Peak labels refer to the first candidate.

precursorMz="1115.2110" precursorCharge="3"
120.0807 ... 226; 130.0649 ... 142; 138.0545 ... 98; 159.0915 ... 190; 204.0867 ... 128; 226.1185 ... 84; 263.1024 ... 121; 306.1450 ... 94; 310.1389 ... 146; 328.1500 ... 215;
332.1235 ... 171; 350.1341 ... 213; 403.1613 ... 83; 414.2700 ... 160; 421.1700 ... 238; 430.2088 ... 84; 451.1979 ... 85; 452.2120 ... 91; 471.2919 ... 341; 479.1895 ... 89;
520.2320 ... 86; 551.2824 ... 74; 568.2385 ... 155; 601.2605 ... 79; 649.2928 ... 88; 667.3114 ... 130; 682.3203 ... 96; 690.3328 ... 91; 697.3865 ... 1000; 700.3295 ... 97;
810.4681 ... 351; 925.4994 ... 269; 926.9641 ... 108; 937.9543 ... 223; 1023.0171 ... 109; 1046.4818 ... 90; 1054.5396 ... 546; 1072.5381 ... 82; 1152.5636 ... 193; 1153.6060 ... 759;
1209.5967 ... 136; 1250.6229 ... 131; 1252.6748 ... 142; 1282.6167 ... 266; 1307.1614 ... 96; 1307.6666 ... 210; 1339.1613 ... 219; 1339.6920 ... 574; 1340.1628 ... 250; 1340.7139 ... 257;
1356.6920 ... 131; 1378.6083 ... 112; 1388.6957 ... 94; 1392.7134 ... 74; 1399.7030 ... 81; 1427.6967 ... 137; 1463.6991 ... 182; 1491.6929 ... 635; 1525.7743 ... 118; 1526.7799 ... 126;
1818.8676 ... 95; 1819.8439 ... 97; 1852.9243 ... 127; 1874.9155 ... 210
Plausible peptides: no reliable match
Measured neutral mass: 3342.611 Da

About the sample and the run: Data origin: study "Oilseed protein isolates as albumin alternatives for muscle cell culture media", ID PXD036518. Proteins were proteolysed with trypsin. These are HCD spectra acquired on Orbitrap Exploris 480.